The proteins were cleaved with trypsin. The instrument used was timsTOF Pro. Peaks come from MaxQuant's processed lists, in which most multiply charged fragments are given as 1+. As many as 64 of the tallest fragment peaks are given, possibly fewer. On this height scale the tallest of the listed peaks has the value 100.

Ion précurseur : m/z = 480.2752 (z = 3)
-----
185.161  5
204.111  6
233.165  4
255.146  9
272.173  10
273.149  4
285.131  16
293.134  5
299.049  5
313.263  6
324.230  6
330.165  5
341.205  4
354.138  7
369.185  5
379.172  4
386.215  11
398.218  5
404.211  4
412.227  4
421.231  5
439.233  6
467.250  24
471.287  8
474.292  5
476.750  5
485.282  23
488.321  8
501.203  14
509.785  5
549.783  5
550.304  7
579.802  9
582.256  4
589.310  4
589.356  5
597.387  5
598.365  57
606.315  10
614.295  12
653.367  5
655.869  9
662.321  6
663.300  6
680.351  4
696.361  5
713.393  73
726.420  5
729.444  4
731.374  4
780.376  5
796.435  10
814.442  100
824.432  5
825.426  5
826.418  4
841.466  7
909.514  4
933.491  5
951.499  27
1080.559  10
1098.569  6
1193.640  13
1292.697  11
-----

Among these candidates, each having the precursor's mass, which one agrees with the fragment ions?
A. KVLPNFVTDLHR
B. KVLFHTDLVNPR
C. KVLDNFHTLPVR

B; KVLFHTDLVNPR.

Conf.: 99%
Assigned peaks: 255.146 y_2-NH3; 272.173 y_2; 313.263 a_3; 324.230 b_3-NH3; 330.165 int. TDL; 354.138 int. HTD; 369.185 y_3-NH3; 386.215 y_3; 398.218 int. LFH; 412.227 b_7-H2O²⁺; 421.231 b_7²⁺; 467.250 y_8-H2O²⁺; 485.282 y_4; 488.321 b_4; 549.783 y_9²⁺; 598.365 y_5; 655.869 y_11²⁺; 696.361 y_6-NH3; 713.393 y_6; 726.420 b_6; 796.435 y_7-H2O; 814.442 y_7; 824.432 b_7-NH3; 841.466 b_7; 933.491 y_8-H2O; 951.499 y_8; 1080.559 y_9-H2O; 1098.569 y_9; 1193.640 y_10-H2O; 1292.697 y_11-H2O